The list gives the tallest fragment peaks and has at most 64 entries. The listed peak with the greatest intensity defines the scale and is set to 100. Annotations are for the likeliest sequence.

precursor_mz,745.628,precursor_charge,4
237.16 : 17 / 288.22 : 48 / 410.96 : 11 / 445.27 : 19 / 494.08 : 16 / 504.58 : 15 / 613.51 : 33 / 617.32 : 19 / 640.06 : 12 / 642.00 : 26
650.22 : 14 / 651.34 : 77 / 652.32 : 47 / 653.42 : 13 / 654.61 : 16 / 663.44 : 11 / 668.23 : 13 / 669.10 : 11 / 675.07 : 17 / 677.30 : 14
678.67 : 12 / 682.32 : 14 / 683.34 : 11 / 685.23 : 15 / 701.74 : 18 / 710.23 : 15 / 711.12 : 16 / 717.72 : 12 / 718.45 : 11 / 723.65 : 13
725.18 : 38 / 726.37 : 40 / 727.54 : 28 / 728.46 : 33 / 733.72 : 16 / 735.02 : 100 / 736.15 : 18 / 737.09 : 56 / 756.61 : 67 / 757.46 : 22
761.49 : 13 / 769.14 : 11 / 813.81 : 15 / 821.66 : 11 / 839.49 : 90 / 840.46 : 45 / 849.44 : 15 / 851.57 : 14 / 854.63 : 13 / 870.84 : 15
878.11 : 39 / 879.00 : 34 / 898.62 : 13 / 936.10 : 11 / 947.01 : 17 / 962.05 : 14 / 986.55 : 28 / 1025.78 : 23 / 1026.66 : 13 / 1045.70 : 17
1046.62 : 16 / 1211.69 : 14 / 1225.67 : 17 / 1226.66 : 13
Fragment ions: 288.22: y2; 617.32: y5; 761.49: y7; 445.27: y8^2; 986.55: y9; 756.61: y15^2; 813.81: y16^2; 849.44: y17^2; 878.11: y18^2; 725.18: y22^3; 237.16: b2; 1225.67: b11; 613.51: b11^2; 677.30: b13^2; 735.02: b14^2; 962.05: b19^2; 936.10: b28^3; 642.00: b12^2 or b19^3; 1226.66: b11+i
Shortlist:
1. VHSEKPEGTFLGADPDGGKAPQGSTIDLR (secure, 99%)
Chemical formula: C128H203N37O45
Calculated mass: 2978.4734 Da
Source protein: Penicillin-binding protein (Transglycosylase/transpeptidase) (H641_04971, U1FBF6)
Species: Cutibacterium granulosum
Precursor neutral mass: 2978.483 Da
Residues whose order the peaks leave open: V1-H2, S3-E7, G8-L11, P15-K19, G23-S24, T25-D27

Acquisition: The biological material was derived from Cutibacterium granulosum DSM 20700. Proteolysis was carried out with trypsin. Spectra were acquired by CID fragmentation; the instrument was Orbitrap Fusion Lumos. Fragment masses are of low resolution, good to about 0.5 m/z.